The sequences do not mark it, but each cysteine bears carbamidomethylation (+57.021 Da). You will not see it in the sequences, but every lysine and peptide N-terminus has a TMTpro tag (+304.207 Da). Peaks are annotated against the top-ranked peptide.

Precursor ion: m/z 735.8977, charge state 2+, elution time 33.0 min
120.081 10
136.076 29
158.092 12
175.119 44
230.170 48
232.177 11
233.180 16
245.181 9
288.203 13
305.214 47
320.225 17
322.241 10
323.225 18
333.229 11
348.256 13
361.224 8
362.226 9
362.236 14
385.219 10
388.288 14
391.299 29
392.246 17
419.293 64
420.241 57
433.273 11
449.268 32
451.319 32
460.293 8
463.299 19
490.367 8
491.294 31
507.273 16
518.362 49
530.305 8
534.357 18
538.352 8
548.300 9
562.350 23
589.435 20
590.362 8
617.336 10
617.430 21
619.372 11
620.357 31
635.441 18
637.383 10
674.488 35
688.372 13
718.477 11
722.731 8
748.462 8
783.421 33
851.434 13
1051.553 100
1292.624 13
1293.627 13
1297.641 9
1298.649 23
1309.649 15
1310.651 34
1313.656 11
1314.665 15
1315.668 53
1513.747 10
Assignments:
- y(10), 1051.553
- b(1), 420.241
- whole tag, 305.214
- y(1), 175.119
- b(4), 783.421
- b(3), 620.357
- imm Y, 136.076
- a(1), 392.246
- b(2), 507.273
- y(8), 851.434
- y(2), 288.203
- y(7), 688.372
- y(1)-NH3, 158.092
- y(6), 617.336
- y(3)-NH3, 385.219
- y(5), 530.305
Peptide: DSLYASGANLR 0.99
Mods: only the fixed ones | Molecular formula: C57[13C]7H104N16[15N]2O21 | Theoretical neutral mass: 1469.7799 Da | Intensity explained: 34% | Backbone bonds with an ion: 8 of 10 | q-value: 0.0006 | Protein's organism: Rattus norvegicus | Order not shown by the fragments: G7-N9

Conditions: Species sampled: Rattus norvegicus. Experimental condition: material: whole brain. Protease: trypsin. Instrument: Orbitrap Fusion, HCD.